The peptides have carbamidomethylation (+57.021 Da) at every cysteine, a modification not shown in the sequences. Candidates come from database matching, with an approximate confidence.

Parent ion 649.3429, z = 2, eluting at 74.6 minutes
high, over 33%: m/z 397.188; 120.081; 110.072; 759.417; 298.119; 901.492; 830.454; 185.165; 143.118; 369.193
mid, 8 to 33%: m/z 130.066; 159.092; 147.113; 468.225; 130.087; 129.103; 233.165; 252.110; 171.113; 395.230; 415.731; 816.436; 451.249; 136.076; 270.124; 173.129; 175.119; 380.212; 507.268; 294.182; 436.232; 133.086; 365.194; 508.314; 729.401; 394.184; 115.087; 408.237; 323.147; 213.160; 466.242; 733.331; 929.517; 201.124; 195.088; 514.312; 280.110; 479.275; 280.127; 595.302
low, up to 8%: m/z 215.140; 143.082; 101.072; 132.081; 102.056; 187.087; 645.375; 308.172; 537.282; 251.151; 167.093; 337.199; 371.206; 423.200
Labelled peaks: 147.113 y1, 294.182 y2, 395.230 y3, 508.314 y4, 645.375 y5, 759.417 y7, 380.212 y7²⁺, 830.454 y8, 415.731 y8²⁺, 901.492 y9, 451.249 y9²⁺, 298.119 b2, 397.188 b3, 468.225 b4, 129.103 y1-H2O, 130.087 y1-NH3, 371.206 y7-H2O²⁺, 280.110 b2-H2O, 270.124 a2, 369.193 a3, 115.087 AA-CO internal, 143.082 AA internal, 143.118 VA-CO internal, 167.093 GH-CO internal, 171.113 VA internal, 195.088 GH internal, 215.140 IT internal, 251.151 HI internal, 252.110 GGH internal, 308.172 GHI internal, 323.147 AGGH internal, 365.194 GGHI internal, 101.072 imm(Q), 110.072 imm(H), 120.081 imm(F), 159.092 imm(W)
What it could be:
1. [-17.0265]-QWVAAGGHITFK, 90%
Chemical formula: C62H88N16O15 | Mass error: +7.5 ppm | Intensity explained: 70% | Cleavages seen: 9 of 11 | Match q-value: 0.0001 | Precursor neutral mass: 1296.671 Da

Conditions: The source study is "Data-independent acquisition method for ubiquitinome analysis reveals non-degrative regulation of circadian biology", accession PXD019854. Organism of origin: Homo sapiens. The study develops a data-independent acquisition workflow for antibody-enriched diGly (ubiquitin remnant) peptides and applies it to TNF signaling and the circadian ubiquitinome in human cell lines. The sample: strain: U2OS; material: cells; treatment: MG132 (proteasome inhibitor); dose: 10 µM; time: 4 h; medium: DMEM with 10% fetal bovine serum; extract: diGly (K-ε-GG) antibody enrichment; fraction: pool P1. Proteins were digested with trypsin. The peptide ions were fragmented by HCD; the mass spectrometer was Q Exactive.